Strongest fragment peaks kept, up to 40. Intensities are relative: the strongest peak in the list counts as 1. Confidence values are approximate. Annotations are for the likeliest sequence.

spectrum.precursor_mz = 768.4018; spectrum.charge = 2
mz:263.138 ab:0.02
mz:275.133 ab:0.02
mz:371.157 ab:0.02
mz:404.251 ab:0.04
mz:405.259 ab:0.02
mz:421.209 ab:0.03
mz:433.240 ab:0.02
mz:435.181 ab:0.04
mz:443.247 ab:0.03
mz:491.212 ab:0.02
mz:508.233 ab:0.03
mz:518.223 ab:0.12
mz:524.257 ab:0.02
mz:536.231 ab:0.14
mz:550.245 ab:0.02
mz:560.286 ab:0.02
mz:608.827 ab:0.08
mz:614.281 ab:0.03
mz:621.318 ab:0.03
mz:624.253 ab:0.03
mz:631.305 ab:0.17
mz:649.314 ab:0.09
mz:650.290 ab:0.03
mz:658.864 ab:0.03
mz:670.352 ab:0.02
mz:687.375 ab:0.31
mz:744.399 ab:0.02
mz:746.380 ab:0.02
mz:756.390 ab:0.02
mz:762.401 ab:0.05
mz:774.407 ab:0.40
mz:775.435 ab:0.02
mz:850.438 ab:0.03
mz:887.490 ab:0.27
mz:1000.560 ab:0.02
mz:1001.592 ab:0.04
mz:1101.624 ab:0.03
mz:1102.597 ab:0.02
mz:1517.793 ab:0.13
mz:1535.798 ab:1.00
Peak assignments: nothing assigned
Peptide candidates: unassigned
Precursor neutral mass: 1534.789 Da

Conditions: Cleaved with trypsin.